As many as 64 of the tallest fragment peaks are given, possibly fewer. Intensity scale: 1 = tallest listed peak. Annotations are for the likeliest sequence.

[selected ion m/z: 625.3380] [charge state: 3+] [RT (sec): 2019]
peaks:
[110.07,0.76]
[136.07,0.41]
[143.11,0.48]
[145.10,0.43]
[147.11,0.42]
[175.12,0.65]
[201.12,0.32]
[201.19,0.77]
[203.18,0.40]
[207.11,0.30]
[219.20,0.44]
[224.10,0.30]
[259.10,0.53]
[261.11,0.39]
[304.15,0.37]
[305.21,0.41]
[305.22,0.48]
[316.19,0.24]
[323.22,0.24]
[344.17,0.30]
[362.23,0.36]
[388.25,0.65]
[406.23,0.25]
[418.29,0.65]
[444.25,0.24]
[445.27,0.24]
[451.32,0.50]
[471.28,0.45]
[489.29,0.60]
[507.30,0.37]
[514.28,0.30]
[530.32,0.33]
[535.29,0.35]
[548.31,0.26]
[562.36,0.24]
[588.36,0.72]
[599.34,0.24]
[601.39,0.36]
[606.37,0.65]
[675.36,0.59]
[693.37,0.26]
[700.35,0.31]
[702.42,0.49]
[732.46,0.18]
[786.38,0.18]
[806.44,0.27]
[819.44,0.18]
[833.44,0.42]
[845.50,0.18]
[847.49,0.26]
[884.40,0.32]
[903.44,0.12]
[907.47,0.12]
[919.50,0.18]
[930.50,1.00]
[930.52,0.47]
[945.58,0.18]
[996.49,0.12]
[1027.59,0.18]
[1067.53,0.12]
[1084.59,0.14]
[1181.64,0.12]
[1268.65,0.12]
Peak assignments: {"y1+": 175.12, "y4+": 530.32, "y6+": 702.42, "y7+": 833.44, "y8+": 930.50, "y9++": 514.28, "y10+": 1084.59, "y12+": 1268.65, "b2+": 507.30, "b3+": 606.37, "b6+": 847.49, "y10-NH3+": 1067.53, "y13-H2O++": 675.36, "b2-H2O+": 489.29, "b3-H2O+": 588.36}
Putative IDs: {"(+304.21)-TTVPSGPPMTAILER": "very high"}
Formula: C75[13C]7H140N21[15N]O25S
Error: -19.4 ppm
Intensity explained: 29%
Bond coverage: 9 of 14
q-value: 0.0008
Protein match: SET binding factor 1 (Sbf1, M0RAP5)
Order not fixed by the main ion series: T1-T2, P4-S5, T10-A11, I12-E14

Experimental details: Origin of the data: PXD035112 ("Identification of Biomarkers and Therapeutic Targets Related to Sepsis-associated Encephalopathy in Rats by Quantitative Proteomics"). The sample is from Rattus norvegicus. Sample conditions: strain: Sprague-Dawley; material: whole brain tissue; time: 24 h after surgery; mixed groups: cecal ligation and puncture sepsis and sham surgery. For digestion, trypsin was used. The spectra were recorded on TripleTOF 5600.